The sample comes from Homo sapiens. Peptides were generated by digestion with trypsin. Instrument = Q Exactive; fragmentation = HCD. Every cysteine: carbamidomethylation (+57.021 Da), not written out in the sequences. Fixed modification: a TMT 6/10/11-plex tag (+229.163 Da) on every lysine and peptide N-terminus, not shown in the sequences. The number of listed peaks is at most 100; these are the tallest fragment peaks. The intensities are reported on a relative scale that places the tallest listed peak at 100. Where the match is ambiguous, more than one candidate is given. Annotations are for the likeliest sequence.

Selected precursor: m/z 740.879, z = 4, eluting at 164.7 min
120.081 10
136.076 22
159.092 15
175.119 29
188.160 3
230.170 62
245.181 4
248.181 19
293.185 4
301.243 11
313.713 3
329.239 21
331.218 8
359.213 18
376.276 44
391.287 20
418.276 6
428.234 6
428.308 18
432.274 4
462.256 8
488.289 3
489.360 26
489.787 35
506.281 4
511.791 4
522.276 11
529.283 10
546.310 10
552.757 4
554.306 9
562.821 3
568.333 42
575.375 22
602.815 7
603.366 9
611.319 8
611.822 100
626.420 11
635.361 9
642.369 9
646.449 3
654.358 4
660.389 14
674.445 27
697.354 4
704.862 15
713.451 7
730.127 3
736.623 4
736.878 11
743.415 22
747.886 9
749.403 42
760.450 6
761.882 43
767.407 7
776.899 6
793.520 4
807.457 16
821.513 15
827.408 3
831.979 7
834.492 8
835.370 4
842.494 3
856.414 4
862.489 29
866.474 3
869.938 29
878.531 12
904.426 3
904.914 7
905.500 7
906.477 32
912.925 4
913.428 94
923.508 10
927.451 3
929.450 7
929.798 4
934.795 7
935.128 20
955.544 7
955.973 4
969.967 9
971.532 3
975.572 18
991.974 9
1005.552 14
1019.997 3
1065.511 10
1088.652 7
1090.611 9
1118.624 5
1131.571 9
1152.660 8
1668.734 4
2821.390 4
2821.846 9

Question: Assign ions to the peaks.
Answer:
611.822 → b6 2+
913.428 → b11 2+
230.170 → whole tag
761.882 → b8 2+
568.333 → y9 2+
749.403 → int FKDE
489.787 → b4 2+
906.477 → y7-NH3
869.938 → y14 2+
175.119 → y1
136.076 → imm Y
743.415 → y6-NH3
359.213 → b1
704.862 → b7 2+
159.092 → imm W
1005.552 → y8-NH3
736.878 → prec-NH3 4+ isotope
923.508 → y7
120.081 → imm F
529.283 → y4-NH3
546.310 → y4
554.306 → b5 2+
969.967 → b12 2+
642.369 → y5-NH3
991.974 → y16 2+
331.218 → y2
462.256 → y7 2+
602.815 → b6-H2O 2+
905.500 → y7-H2O
904.914 → b11-NH3 2+
776.899 → y13 2+
428.234 → y3-NH3
760.450 → y6
1118.624 → y9-NH3
736.623 → prec-NH3 4+
506.281 → b2
511.791 → y8 2+
432.274 → b3 2+
654.358 → y11 2+
827.408 → b9 2+
927.451 → y15 2+
904.426 → b11-H2O 2+

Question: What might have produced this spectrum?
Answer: EFKDEDWNMGDIVYTLTNRR [almost certain, 99%]